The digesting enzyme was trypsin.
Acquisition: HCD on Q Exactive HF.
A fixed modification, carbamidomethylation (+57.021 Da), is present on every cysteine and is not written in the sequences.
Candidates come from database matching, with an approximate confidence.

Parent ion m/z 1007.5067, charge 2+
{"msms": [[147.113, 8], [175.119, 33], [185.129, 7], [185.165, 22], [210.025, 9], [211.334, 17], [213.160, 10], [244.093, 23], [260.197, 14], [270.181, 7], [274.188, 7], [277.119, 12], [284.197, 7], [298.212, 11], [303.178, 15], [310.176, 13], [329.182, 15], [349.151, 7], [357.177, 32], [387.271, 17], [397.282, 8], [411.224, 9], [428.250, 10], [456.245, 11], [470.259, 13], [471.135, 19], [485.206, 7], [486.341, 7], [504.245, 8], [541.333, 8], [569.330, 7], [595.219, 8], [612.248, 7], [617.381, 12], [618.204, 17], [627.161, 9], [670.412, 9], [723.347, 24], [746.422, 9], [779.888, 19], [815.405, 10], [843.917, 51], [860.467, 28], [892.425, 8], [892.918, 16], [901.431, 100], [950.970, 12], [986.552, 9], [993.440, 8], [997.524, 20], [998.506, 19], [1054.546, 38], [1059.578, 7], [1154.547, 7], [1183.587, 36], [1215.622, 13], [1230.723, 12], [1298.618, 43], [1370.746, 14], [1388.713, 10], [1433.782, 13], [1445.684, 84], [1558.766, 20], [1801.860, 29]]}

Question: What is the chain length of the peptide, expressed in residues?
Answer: The peptide has 18 residues.

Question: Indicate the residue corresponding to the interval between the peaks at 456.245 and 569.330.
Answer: The distance between the peaks is 113.085, which fits the residue mass of leucine or isoleucine (L/I), 113.084.

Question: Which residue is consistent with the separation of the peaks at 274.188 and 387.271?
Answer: The spacing of 113.083 matches leucine or isoleucine (L/I), whose residue mass is 113.084.

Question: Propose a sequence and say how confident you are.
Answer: LVN[Deamidated]GAIFDEGHNEMVLVR (99%)

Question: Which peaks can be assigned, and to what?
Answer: 175.119 [y1+], 185.129 [internal AI], 185.165 [a2+], 213.160 [b2+], 244.093 [internal NE], 274.188 [y2+], 310.176 [b3-H2O+], 357.177 [internal N[Deamidated]GAI], 387.271 [y3+], 428.250 [a5+], 456.245 [b5+], 486.341 [y4+], 541.333 [a6+], 569.330 [b6+], 617.381 [y5+], 723.347 [y12++], 746.422 [y6+], 779.888 [y13++], 815.405 [y14++], 843.917 [y15++], 860.467 [y7+], 892.425 [y16-H2O++], 892.918 [y16-NH3++], 901.431 [y16++], 950.970 [y17++], 997.524 [y8+], 998.506 [precursor-H2O++], 1054.546 [y9+], 1154.547 [b11+], 1183.587 [y10+], 1298.618 [y11+], 1445.684 [y12+], 1558.766 [y13+], 1801.860 [y16+]

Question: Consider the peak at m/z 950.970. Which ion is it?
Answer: Peak at m/z 950.970, assigned y17++: the last 17 residues (VNGAIFDEGHNEMVLVR), charge 2+.

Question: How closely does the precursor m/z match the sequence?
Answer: We calculate m/z 1007.5068, so the error is -0.1 ppm.

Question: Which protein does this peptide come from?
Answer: GTP cyclohydrolase 1 (folE, Q55759), residues 95 to 112.